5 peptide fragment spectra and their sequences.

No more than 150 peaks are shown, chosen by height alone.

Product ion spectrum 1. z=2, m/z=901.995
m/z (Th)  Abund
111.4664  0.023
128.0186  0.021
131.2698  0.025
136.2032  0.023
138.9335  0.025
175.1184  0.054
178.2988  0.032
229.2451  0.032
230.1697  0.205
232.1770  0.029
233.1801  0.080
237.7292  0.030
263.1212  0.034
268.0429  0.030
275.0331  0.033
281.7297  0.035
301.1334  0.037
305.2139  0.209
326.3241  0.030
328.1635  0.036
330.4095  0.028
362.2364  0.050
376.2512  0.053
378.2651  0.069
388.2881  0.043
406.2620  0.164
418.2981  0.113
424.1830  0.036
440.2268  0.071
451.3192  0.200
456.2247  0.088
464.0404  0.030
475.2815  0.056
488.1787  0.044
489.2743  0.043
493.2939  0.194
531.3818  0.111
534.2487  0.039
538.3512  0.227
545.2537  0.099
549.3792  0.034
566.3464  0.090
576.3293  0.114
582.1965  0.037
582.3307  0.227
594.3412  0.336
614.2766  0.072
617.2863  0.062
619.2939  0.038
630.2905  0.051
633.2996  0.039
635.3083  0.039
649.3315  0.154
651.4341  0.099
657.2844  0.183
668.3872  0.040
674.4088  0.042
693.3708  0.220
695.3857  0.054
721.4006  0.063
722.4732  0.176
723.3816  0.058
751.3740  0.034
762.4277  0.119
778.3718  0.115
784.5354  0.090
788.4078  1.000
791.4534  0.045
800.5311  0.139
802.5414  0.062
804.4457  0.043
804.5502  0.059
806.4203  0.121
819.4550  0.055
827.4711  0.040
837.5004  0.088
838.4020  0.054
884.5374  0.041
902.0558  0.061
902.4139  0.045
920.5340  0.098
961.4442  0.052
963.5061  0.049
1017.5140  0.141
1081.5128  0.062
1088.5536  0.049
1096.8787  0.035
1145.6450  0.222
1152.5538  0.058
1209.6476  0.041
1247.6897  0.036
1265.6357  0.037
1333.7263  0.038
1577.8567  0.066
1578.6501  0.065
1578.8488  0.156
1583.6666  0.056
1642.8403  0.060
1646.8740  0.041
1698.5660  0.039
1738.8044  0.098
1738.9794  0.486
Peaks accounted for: 451.3192 = y1 +K(tmtpro) | 538.3512 = y2 +S | 651.4341 = y3 +L | 722.4732 = y4 +A | 837.5004 = y5 +D | 1209.6476 = y8 +PQM(ox) | 406.2620 = b1 +(tmtpro)-T | 493.2939 = b2 +S | 594.3412 = b3 +T | 819.4550 = b5 +PQ | 1081.5128 = b7 +M(ox)D | 1152.5538 = b8 +A | 1265.6357 = b9 +L | 920.5340 = y6-CH4SO | 1145.6450 = y8-CH4SO | 1333.7263 = y10-CH4SO | 475.2815 = b2-H2O | 576.3293 = b3-H2O | 1017.5140 = b7-CH4SO | 1088.5536 = b8-CH4SO | 378.2651 = a1 | 566.3464 = a3 | 791.4534 = a5 | 488.1787 = internal PQM(ox)D | 305.2139 = intact tag
Putative peptide: (tmtpro)-TSTPQM(ox)DALSK(tmtpro)
ID confidence: high

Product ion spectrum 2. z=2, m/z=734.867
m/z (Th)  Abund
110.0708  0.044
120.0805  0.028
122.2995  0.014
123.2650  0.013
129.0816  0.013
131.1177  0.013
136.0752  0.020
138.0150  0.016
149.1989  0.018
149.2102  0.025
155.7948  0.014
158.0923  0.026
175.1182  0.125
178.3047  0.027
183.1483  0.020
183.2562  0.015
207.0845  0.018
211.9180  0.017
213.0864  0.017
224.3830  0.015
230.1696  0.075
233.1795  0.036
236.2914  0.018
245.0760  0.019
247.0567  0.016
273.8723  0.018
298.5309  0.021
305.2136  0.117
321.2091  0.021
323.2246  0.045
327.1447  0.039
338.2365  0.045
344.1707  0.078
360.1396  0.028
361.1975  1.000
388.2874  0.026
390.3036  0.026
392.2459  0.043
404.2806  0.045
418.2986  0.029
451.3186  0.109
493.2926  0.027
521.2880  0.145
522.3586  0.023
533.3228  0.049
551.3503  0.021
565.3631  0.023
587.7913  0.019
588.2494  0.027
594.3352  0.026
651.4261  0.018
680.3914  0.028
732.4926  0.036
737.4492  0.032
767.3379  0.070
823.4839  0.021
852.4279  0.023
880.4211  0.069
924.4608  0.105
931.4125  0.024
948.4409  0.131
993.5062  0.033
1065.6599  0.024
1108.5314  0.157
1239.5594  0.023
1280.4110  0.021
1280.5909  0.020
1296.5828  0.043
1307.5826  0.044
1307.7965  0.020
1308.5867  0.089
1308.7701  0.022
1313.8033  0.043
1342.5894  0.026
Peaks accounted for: 175.1182 = y1 +R | 361.1975 = y2 +W | 948.4409 = y7 | 392.2459 = b1 +[+304.2071]-S | 521.2880 = b2 +E | 767.3379 = b4 +PC[+45.9877] | 880.4211 = b5 +L | 993.5062 = b6 +L | 1108.5314 = b7 +D | 158.0923 = y1-NH3 | 344.1707 = y2-NH3 | 931.4125 = y7-NH3 | 493.2926 = a2 | 852.4279 = a5 | 247.0567 = internal PC[+45.9877] | 360.1396 = internal PC[+45.9877]L | 588.2494 = internal PC[+45.9877]LLD | 305.2136 = intact tag
Putative peptide: [+304.2071]-SEPC[+45.9877]LLDWR
ID confidence: fairly high

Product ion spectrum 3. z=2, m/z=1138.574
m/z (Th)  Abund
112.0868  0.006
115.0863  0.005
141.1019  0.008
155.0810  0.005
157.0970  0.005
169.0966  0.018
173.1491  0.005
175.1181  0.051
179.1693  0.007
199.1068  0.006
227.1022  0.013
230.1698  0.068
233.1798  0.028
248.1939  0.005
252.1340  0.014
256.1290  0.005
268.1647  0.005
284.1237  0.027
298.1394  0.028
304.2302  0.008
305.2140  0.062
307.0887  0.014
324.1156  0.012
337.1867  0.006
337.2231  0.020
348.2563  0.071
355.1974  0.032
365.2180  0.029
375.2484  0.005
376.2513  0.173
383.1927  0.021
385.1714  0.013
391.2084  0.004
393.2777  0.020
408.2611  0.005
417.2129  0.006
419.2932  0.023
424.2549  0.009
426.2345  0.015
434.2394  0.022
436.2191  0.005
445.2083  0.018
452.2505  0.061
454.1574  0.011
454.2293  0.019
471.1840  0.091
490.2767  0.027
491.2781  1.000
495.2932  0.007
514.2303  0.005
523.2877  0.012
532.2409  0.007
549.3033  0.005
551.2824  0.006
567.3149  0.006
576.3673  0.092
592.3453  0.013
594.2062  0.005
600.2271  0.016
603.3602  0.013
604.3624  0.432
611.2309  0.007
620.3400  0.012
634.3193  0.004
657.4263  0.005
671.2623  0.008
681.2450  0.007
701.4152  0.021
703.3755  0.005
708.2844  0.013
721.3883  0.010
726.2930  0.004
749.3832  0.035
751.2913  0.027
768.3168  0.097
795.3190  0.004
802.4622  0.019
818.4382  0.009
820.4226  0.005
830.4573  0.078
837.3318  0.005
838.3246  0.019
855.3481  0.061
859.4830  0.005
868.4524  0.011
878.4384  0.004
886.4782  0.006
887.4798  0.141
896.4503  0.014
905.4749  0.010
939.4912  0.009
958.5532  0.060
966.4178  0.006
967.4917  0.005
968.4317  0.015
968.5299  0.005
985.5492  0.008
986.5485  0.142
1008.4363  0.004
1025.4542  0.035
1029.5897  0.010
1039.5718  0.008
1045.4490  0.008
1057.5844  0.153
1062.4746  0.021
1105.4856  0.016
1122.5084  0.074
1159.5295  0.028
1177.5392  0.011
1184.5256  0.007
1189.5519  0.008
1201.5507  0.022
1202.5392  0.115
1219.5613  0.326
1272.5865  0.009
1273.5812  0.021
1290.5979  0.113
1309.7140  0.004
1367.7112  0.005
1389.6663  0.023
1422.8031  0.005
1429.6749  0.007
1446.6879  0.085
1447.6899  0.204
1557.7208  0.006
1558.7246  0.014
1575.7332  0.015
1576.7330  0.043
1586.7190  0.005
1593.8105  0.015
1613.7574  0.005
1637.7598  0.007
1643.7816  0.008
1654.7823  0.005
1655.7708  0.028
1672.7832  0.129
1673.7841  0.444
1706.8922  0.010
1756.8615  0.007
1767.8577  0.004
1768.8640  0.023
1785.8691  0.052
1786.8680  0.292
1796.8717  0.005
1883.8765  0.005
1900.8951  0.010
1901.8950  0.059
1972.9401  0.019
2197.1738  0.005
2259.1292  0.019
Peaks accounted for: 175.1181 = y1 +R | 324.1156 = y2 +C[+45.9877] | 471.1840 = y3 +F | 600.2271 = y4 +E | 671.2623 = y5 +A | 768.3168 = y6 +P | 855.3481 = y7 +S | 968.4317 = y8 +L | 1025.4542 = y9 +G | 1122.5084 = y10 +P | 1219.5613 = y11 +P | 1290.5979 = y12 +A | 1389.6663 = y13 +V | 1446.6879 = y14 +G | 1575.7332 = y15 +E | 1672.7832 = y16 +P | 1785.8691 = y17 +L | 1900.8951 = y18 +D | 376.2513 = b1 +[+304.2071]-A | 491.2781 = b2 +D | 604.3624 = b3 +L | 701.4152 = b4 +P | 830.4573 = b5 +E | 887.4798 = b6 +G | 986.5485 = b7 +V | 1057.5844 = b8 +A | 307.0887 = y2-NH3 | 454.1574 = y3-NH3 | 751.2913 = y6-NH3 | 837.3318 = y7-H2O | 838.3246 = y7-NH3 | 1008.4363 = y9-NH3 | 1105.4856 = y10-NH3 | 1201.5507 = y11-H2O | 1202.5392 = y11-NH3 | 1272.5865 = y12-H2O | 1273.5812 = y12-NH3 | 1557.7208 = y15-H2O | 1654.7823 = y16-H2O | 1767.8577 = y17-H2O | 1883.8765 = y18-NH3 | 968.5299 = b7-H2O | 1039.5718 = b8-H2O | 348.2563 = a1 | 576.3673 = a3 | 802.4622 = a5 | 859.4830 = a6 | 958.5532 = a7 | 1029.5897 = a8 | 141.1019 = internal AP-CO | 155.0810 = internal PG | 157.0970 = internal GV | 169.0966 = internal AP | 199.1068 = internal PE-CO | 227.1022 = internal PE | 252.1340 = internal PPG | 256.1290 = internal SPA | 268.1647 = internal VAP | 284.1237 = internal PEG | 298.1394 = internal PAE | 355.1974 = internal PGLS | 365.2180 = internal VAPP | 383.1927 = internal PEGV | 385.1714 = internal SPAE | 445.2083 = internal PAEF | 452.2505 = internal PPGLS | 454.2293 = internal PEGVA | 523.2877 = internal PGLSPA | 549.3033 = internal PPGLSP | 551.2824 = internal PEGVAP | 594.2062 = internal PAEFC[+45.9877] | 112.0868 = Imm-R-NH3 | 305.2140 = intact tag
Putative peptide: [+304.2071]-ADLPEGVAPPGLSPAEFC[+45.9877]R
ID confidence: fairly high

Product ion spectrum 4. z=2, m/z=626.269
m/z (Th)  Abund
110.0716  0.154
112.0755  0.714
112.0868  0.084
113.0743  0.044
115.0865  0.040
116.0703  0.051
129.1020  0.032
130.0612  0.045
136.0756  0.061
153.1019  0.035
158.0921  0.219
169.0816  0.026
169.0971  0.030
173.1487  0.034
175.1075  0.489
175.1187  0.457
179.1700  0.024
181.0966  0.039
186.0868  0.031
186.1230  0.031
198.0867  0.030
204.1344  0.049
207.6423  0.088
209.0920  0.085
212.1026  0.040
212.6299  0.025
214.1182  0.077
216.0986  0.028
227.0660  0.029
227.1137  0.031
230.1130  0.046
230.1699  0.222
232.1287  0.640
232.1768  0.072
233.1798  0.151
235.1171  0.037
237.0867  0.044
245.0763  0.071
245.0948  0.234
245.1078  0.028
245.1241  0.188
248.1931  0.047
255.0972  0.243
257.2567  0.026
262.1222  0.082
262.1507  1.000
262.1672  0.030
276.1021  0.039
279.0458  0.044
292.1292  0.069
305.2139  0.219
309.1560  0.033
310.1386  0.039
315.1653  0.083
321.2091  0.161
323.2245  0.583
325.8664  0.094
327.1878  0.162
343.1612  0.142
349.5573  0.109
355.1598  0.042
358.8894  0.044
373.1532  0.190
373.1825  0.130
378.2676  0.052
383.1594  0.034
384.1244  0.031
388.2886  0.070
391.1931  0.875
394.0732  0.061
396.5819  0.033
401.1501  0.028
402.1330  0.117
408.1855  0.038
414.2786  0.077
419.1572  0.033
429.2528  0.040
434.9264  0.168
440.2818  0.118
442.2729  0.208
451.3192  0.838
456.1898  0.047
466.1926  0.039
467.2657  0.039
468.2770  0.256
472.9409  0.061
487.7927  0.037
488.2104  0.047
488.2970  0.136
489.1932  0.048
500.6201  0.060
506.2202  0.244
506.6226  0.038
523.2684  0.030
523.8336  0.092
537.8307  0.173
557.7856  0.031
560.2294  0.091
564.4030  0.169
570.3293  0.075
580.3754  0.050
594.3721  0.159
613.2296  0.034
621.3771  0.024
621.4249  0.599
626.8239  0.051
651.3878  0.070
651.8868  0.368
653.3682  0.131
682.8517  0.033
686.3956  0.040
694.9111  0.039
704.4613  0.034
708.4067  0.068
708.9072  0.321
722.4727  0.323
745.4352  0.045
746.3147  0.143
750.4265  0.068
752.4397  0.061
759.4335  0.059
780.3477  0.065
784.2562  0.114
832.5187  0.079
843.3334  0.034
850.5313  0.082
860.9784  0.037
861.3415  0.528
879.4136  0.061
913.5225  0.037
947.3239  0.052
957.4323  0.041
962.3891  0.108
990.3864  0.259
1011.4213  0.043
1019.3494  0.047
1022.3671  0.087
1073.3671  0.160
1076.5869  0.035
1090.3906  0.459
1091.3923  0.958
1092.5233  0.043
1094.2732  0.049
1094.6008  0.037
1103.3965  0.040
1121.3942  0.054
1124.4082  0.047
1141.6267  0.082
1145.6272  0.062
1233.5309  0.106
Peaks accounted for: 175.1187 = y1 +R | 262.1507 = y2 +S | 391.1931 = y3 +E | 506.2202 = y4 +D | 784.2562 = y6 +C[+45.9877]E | 468.2770 = b1 +[+304.2071]-Y | 746.3147 = b3 +C[+45.9877]E | 861.3415 = b4 +D | 990.3864 = b5 +E | 158.0921 = y1-NH3 | 245.1241 = y2-NH3 | 373.1825 = y3-H2O | 488.2104 = y4-H2O | 489.1932 = y4-NH3 | 843.3334 = b4-H2O | 440.2818 = a1 | 962.3891 = a5 | 394.0732 = internal C[+45.9877]ED | 112.0868 = Imm-R-NH3 | 136.0756 = Imm-Y | 305.2139 = intact tag
Putative peptide: [+304.2071]-YC[+45.9877]EDESR
ID confidence: fairly high

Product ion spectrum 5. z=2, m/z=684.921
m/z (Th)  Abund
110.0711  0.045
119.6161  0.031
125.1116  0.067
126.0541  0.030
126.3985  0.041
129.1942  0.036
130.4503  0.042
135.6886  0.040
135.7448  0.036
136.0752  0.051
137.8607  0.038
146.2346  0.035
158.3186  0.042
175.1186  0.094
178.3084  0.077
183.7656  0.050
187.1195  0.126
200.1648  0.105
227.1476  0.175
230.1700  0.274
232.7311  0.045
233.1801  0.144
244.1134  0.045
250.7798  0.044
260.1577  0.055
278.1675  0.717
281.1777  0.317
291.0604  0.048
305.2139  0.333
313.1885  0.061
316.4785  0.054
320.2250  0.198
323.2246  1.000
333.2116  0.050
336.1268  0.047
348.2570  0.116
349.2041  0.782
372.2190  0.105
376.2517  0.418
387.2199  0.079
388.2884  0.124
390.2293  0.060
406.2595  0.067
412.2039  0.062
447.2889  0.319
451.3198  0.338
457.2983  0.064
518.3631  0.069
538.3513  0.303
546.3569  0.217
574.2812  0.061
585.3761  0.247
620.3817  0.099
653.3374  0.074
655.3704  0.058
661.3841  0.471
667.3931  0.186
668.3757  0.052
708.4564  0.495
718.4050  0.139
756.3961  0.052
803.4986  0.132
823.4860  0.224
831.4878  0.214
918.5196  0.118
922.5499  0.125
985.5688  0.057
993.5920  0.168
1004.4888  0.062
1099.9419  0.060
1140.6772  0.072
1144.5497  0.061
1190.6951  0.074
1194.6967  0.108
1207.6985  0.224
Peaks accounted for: 451.3198 = y1 +K(tmtpro) | 538.3513 = y2 +S | 708.4564 = y4 +GL | 823.4860 = y5 +D | 922.5499 = y6 +V | 993.5920 = y7 +A | 376.2517 = b1 +(tmtpro)-A | 447.2889 = b2 +A | 546.3569 = b3 +V | 661.3841 = b4 +D | 718.4050 = b5 +G | 831.4878 = b6 +L | 918.5196 = b7 +S | 348.2570 = a1 | 518.3631 = a3 | 803.4986 = a6 | 305.2139 = intact tag
Putative peptide: (tmtpro)-AAVDGLSK(tmtpro)
ID confidence: high

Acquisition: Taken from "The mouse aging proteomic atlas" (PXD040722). Derived from Mus musculus. Proteolytic enzyme: trypsin. Acquisition was done on Orbitrap Fusion Lumos.